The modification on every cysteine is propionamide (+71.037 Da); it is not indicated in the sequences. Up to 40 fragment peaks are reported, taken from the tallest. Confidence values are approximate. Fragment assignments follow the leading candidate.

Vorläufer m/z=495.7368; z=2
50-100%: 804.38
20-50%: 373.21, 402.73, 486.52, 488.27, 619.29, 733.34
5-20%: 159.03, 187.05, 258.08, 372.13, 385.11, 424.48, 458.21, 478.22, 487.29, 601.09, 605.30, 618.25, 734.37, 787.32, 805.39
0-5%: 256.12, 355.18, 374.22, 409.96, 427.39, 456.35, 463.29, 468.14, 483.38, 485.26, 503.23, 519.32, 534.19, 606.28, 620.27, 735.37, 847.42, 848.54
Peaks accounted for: 159.03 -> a2, 187.05 -> b2, 372.13 -> b4, 373.21 -> y3, 374.22 -> y3 M+1, 402.73 -> y7^2+, 485.26 -> b5-18, 486.52 -> prec-18^2+, 488.27 -> y4, 503.23 -> b5, 618.25 -> b6, 619.29 -> y5, 620.27 -> y5 M+1, 733.34 -> y6, 734.37 -> y6 M+1, 787.32 -> y7-17, 804.38 -> y7, 805.39 -> y7 M+1
Best candidate: SVANMDPTR (0.99)
PTMs: none | Elemental formula: C39H67N13O15S | Backbone bonds with an ion: 5 of 8

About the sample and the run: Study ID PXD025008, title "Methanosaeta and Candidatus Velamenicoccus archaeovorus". Sample details: run type: fraction series; organism: Methanosaeta and Candidatus Velamenicoccus archaeovorus (enrichment culture); material: cells; medium: methanogenic medium with limonene as carbon source; fraction: gel slice 10. Proteolysis: trypsin. Acquisition: CID on LTQ Orbitrap Velos. Expect fragment mass errors of up to 0.5 m/z.